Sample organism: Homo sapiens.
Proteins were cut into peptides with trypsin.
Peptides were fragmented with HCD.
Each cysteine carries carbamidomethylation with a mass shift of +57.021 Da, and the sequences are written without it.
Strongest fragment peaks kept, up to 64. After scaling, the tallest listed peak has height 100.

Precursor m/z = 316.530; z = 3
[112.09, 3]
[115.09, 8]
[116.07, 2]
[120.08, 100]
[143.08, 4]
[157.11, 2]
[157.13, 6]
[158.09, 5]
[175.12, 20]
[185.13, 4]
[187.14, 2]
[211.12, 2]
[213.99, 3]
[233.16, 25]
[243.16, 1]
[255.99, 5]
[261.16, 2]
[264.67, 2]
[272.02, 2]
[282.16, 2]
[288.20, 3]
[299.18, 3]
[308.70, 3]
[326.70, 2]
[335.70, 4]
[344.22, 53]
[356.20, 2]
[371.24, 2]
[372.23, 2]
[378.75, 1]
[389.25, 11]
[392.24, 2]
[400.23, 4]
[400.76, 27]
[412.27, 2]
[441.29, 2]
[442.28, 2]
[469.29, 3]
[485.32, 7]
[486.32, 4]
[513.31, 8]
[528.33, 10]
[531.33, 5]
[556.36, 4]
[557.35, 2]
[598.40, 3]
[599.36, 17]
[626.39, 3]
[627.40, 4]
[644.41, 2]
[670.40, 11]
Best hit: FLAARTLR (confidence 0.99)
PTMs: none
Molecular formula: C43H74N14O10
Share of listed intensity explained: 82%
Cleavages seen: 6 of 7
Source protein: Protein-lysine N-methyltransferase EEF2KMT (EEF2KMT, Q96G04)
Precursor neutral mass: 946.568 Da
Order taken from the database: A4-R5
What each peak is: 120.08 -> imm F, 344.22 -> y6 2+, 400.76 -> y7 2+, 233.16 -> a2, 175.12 -> y1, 599.36 -> y5-NH3, 670.40 -> y6-NH3, 389.25 -> y3, 528.33 -> y4-NH3, 115.09 -> internal-AA-CO, 157.13 -> internal-LA-CO, 158.09 -> y1-NH3, 335.70 -> y6-NH3 2+, 185.13 -> internal-LA, 143.08 -> internal-AA, 400.23 -> internal-AART, 288.20 -> y2, 308.70 -> y5 2+, 112.09 -> imm R-NH3, 299.18 -> internal-AAR, 261.16 -> b2, 264.67 -> y4-NH3 2+, 371.24 -> y3-H2O, 392.24 -> y7-NH3 2+, 412.27 -> internal-LAAR, 157.11 -> y1-H2O